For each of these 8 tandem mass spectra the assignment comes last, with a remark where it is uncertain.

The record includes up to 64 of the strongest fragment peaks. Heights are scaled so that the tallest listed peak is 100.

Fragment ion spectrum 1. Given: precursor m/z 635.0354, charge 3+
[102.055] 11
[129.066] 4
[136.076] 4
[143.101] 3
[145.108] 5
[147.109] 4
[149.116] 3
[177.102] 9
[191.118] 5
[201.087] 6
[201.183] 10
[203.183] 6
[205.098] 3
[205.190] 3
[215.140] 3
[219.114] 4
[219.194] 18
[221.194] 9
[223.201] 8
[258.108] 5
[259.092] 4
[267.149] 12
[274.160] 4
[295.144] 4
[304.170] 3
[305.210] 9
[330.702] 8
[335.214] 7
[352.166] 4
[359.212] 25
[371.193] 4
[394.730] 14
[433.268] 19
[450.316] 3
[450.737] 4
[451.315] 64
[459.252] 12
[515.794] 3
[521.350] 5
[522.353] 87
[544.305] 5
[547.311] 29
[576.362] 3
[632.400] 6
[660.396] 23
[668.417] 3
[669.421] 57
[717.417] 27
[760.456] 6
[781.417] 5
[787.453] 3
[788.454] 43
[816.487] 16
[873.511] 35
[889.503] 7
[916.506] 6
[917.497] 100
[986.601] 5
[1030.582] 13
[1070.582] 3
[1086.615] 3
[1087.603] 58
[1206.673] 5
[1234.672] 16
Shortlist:
1. [+304.2054]-QNLGAELGFFAK[+304.2054] (99%)
Fragment assignments:
917.497,b6
522.353,y2
451.315,y1
1087.603,b8
669.421,y3
788.454,b5
873.511,y5
547.311,b2
717.417,b4
660.396,b3
433.268,b1
816.487,y4
1234.672,b9
1030.582,b7
267.149,internal FF-28
102.055,immonium E
305.210,whole tag
177.102,internal GF-28
889.503,a6
335.214,y3^2
632.400,a3
201.087,internal AE
760.456,a5
1206.673,a9
258.108,internal GAE
986.601,y6
191.118,internal FA-28
352.166,internal GFF
295.144,internal FF
129.066,internal GA
371.193,internal LGAE
219.114,internal FA
1070.582,b8-17
205.098,internal GF

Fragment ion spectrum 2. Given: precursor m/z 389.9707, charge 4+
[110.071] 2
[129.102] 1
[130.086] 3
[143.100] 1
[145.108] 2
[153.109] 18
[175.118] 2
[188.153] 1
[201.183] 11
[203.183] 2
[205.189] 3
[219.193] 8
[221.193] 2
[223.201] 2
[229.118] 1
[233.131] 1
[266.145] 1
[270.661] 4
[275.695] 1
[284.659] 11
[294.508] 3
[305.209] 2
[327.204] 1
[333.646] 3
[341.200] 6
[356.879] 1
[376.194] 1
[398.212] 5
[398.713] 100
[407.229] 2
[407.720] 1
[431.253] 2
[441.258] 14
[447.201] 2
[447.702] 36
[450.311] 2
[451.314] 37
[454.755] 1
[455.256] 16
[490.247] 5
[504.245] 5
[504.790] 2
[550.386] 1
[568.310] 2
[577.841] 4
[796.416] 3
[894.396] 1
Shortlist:
1. [+304.2054]-S[+79.9663]GHLDIVK[+304.2054] (99%)
Fragment assignments:
398.713,b5-98^2
451.314,y1
447.702,b5^2
455.256,b6-98^2
284.659,b3-98^2
341.200,b4-98^2
504.245,b6^2
333.646,b3^2
796.416,b5-98
305.209,whole tag
568.310,b3-98
431.253,b2-98
504.790,b7-98^2
110.071,immonium H
550.386,y2
894.396,b5
275.695,y2^2
229.118,internal LD

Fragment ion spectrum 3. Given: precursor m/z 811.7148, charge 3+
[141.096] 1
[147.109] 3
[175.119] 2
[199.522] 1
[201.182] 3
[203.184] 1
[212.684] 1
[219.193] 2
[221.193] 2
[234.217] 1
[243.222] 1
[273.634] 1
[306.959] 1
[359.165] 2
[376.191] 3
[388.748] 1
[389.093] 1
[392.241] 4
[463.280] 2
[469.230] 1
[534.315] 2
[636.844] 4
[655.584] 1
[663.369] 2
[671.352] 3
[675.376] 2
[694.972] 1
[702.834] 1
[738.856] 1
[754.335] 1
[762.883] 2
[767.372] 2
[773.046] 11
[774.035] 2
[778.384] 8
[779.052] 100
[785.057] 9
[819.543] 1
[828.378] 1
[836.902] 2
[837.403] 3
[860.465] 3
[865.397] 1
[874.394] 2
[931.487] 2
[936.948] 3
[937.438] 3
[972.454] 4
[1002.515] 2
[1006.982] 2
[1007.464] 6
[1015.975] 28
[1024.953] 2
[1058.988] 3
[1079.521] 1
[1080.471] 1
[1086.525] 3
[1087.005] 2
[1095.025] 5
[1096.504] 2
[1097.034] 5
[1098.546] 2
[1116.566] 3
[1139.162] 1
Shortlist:
1. [+304.2054]-SAAEDSES[+79.9663]RNAAGQSLVSGGR (70%)
2. [+304.2054]-SAAEDS[+79.9663]ESRNAAGQSLVSGGR (25%)
Too few site-determining ions to place the modification firmly.
Fragment assignments (best match):
779.052,precursor-98^3
778.384,b5
972.454,y20-98^2
636.844,y13^2
392.241,b1
1116.566,y12
671.352,y14-98^2
837.403,y17-98^2 isotope
376.191,y4
860.465,y9
936.948,y19-98^2
175.119,y1
1098.546,y12-18
931.487,y10
534.315,b3
836.902,y17-98^2
359.165,y4-17
1002.515,y11
663.369,b4
874.394,b15-98^2
675.376,y7
463.280,b2
828.378,y16^2
702.834,b11-98^2

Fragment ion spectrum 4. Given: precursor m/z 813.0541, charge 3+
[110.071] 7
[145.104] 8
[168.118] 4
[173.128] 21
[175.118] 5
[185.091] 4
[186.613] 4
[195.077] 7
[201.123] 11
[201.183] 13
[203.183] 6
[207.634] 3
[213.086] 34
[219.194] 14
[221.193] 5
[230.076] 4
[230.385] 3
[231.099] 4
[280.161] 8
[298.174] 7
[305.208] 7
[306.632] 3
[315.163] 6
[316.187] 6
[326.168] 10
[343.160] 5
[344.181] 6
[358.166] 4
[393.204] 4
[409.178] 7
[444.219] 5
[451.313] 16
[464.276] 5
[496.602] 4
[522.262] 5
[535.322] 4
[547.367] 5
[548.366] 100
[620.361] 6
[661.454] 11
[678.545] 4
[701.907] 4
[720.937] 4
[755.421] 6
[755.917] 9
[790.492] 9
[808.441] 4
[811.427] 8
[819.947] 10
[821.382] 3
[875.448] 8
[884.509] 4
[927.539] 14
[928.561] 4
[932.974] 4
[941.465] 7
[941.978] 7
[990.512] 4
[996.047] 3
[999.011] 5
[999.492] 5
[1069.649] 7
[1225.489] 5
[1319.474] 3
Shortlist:
1. [+42.0106]-TSLNDQES[+79.9663]SNGLAAHEIPK[+304.2054] (55%)
2. [+42.0106]-TSLNDQESS[+79.9663]NGLAAHEIPK[+304.2054] (45%)
Too few site-determining ions to place the modification firmly.
Fragment assignments (best match):
548.366,y2
213.086,b2-18
173.128,internal SL-28
451.313,y1
927.539,y5
661.454,y3
201.123,internal SL
819.947,y13-98^2
326.168,b3-18
790.492,y4
755.917,y12-98^2 isotope
110.071,immonium H
1069.649,y7
409.178,internal AAHE
620.361,y9^2
344.181,b3
755.421,y12-98^2
316.187,a3
315.163,internal SLN
464.276,y5^2
343.160,internal LND
230.076,internal ND
535.322,y7^2
231.099,b2
932.974,y14^2

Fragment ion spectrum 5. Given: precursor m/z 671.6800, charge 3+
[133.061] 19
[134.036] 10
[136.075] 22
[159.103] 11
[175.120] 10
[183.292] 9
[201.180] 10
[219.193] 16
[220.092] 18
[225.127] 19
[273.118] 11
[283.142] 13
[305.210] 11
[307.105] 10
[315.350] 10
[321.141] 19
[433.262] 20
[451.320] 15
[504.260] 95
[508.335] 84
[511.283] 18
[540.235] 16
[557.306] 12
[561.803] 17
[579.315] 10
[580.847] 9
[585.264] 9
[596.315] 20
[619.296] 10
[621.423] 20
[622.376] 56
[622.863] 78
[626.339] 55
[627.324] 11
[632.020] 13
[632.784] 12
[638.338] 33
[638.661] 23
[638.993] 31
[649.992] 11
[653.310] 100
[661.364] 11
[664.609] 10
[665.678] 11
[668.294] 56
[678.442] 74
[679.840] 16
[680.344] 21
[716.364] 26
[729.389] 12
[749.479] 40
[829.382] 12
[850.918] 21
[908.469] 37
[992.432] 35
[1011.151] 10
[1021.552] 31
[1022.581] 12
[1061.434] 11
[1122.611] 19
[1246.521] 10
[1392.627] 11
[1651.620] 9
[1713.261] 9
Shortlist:
1. [+304.2054]-QTS[+79.9663]AGYSGQAGLGK[+304.2054] (40%)
2. [+304.2054]-QTSAGY[+79.9663]SGQAGLGK[+304.2054] (35%)
3. [+304.2054]-QT[+79.9663]SAGYSGQAGLGK[+304.2054] (20%)
Too few site-determining ions to place the modification firmly.
Fragment assignments (best match):
508.335,y2
678.442,y4
749.479,y5
992.432,b6
136.075,immonium Y
621.423,y3
451.320,y1
829.382,b5
305.210,whole tag
665.678,precursor-18^3
273.118,internal SGQ
1392.627,b11
1246.521,b9-18

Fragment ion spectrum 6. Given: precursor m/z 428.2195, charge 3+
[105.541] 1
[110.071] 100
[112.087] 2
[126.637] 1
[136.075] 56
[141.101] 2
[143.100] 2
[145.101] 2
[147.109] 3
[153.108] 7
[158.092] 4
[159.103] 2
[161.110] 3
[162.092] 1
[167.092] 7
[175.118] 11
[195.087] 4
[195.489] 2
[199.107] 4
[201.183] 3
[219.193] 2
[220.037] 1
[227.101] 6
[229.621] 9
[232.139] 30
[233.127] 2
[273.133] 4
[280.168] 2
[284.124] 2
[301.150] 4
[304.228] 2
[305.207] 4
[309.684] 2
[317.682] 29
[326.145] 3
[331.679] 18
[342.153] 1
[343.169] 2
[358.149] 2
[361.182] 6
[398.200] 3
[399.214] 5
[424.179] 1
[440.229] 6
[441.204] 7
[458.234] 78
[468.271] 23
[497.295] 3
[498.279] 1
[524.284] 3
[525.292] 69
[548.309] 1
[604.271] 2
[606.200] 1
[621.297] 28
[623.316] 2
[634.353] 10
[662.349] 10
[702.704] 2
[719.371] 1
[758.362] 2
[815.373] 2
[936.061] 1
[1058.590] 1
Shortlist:
1. [+304.2054]-YGHYPEGR (99%)
Fragment assignments:
110.071,immonium H
458.234,y4
525.292,b2
136.075,immonium Y
232.139,y2
621.297,y5
468.271,b1
331.679,b3^2
175.118,y1
634.353,a3
662.349,b3
229.621,y4^2
167.092,internal GH-28
441.204,y4-17
440.229,y4-18
227.101,internal PE
361.182,y3
199.107,internal PE-28
195.087,internal GH
158.092,y1-17
497.295,a2
604.271,y5-17
284.124,internal PEG
758.362,y6
112.087,immonium R-17
815.373,y7
358.149,internal GHY
343.169,y3-18

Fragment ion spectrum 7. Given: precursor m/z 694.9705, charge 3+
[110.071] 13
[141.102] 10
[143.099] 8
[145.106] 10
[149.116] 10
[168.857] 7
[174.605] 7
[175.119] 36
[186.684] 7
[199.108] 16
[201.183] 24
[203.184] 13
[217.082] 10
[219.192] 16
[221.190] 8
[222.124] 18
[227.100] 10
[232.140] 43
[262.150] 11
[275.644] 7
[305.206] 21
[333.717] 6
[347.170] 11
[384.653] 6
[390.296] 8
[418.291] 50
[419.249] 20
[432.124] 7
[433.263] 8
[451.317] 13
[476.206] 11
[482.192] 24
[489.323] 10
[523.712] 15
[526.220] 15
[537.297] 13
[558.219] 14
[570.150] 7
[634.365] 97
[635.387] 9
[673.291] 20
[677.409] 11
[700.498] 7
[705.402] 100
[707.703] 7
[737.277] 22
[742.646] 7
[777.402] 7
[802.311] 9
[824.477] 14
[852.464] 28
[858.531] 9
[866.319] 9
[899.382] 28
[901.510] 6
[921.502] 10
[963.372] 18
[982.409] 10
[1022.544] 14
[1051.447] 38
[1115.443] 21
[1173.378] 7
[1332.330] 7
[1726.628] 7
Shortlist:
1. [+304.2054]-ITDAFST[+79.9663]PENM[+15.9949]EDGR (75%)
2. [+304.2054]-ITDAFS[+79.9663]TPENM[+15.9949]EDGR (20%)
Too few site-determining ions to place the modification firmly.
Fragment assignments (best match):
705.402,b4
634.365,b3
418.291,b1
232.140,y2
175.119,y1
852.464,b5
899.382,y8-64
482.192,y8^2
737.277,y6
963.372,y8
199.108,internal PE-28
523.712,y9-98^2
1022.544,b7-98
824.477,a5
347.170,y3
476.206,y4
677.409,a4
217.082,internal TD
227.100,internal PE
921.502,b6-18
866.319,y7
390.296,a1

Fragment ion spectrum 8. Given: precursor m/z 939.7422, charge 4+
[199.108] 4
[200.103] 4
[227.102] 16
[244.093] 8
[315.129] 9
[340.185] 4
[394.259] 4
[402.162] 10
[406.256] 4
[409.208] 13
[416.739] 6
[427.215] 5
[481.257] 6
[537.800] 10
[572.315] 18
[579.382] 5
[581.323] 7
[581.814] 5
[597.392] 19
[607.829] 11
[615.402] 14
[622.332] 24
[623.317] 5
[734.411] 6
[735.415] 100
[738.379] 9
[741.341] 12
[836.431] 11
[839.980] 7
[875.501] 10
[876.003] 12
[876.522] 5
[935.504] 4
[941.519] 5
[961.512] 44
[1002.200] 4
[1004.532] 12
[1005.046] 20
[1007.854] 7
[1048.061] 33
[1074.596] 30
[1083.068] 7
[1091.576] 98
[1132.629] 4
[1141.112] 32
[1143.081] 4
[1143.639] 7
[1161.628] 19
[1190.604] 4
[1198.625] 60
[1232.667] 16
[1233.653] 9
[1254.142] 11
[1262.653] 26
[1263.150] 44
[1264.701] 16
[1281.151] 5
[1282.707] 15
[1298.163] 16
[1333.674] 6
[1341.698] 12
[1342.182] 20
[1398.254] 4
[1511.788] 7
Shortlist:
1. [+304.2054]-TTDIPELSAQDVSSEEATELVIHSLLENVRR (90%)
Fragment assignments:
735.415,b4
1091.576,y19^2
1198.625,y21^2
961.512,b6
1263.150,y22^2 isotope
1048.061,y18^2
1141.112,y20^2
1074.596,b7
1262.653,y22^2
622.332,b3
1161.628,b8
1232.667,b9
1298.163,y23^2
227.102,internal PE
1341.698,y24^2
876.003,y15^2 isotope
1004.532,y17^2
1254.142,y22-17^2
875.501,y15^2
402.162,internal SAQD
315.129,internal AQD
244.093,internal QD
1083.068,y19-17^2
1007.854,y27^3
839.980,y14^2
427.215,internal TDIP
340.185,internal IPE
406.256,b1
200.103,internal AQ
199.108,internal PE-28

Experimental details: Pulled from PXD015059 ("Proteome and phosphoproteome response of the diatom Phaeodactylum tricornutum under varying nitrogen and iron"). Sample species: Phaeodactylum tricornutum. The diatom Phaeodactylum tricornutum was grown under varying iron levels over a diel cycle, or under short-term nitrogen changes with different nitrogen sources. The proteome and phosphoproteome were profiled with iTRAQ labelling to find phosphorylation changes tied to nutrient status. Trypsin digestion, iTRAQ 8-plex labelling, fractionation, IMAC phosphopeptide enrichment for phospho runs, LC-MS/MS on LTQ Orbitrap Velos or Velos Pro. Cleavage enzyme: trypsin. Data acquired on LTQ Orbitrap Velos.